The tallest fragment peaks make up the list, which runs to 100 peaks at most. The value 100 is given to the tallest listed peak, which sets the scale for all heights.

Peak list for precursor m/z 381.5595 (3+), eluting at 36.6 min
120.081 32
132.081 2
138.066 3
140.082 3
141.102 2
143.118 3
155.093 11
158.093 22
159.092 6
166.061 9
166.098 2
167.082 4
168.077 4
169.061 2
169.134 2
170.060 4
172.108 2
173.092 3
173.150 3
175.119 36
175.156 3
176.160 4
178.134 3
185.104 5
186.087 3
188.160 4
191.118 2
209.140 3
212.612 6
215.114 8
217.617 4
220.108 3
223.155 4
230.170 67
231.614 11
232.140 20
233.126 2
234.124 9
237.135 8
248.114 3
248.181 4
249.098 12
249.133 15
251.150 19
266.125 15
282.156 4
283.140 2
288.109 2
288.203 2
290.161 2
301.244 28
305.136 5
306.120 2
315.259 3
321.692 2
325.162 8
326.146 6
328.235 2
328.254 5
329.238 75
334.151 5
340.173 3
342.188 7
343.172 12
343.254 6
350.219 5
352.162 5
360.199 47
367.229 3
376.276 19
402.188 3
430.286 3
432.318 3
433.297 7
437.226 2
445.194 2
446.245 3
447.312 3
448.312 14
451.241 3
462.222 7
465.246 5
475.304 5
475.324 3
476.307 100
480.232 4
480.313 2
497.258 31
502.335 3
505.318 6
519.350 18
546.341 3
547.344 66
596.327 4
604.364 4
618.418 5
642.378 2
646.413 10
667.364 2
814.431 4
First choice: (tmt)-VFAVHQGR
Confidence: 99%
Elemental formula: C49[13C]4H84N15[15N]O12 | Theoretical neutral mass: 1141.6559 Da | Mass error: +0.7 ppm | Source protein: Fibronectin (Fn1, P11276) | Location: 976-983 | Neutral mass: 1141.657 Da
Peak identities:
- F immonium, 120.081
- y1-17, 158.093
- y1, 175.119
- int QG, 186.087
- int VH-28, 209.140
- y2-17, 215.114
- intact tag, 230.170
- y2, 232.140
- int VH, 237.135
- y4(2+), 249.133
- int HQ, 266.125
- a1, 301.244
- b1, 329.238
- y3-18, 342.188
- y3-17, 343.172
- y3, 360.199
- a2, 448.312
- b2, 476.307
- y4-17, 480.232
- y4, 497.258
- a3, 519.350
- b3, 547.344
- y5, 596.327
- a4, 618.418
- b4, 646.413
- y6, 667.364
- y7, 814.431

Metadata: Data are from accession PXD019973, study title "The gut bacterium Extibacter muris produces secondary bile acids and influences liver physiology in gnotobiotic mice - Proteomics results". Material from Mus musculus was analysed. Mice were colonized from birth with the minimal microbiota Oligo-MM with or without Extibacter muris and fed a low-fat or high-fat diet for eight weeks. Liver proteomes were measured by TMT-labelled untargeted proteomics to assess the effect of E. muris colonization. Sample details: material: liver. The digestion used trypsin. Spectra were acquired on Q Exactive HF.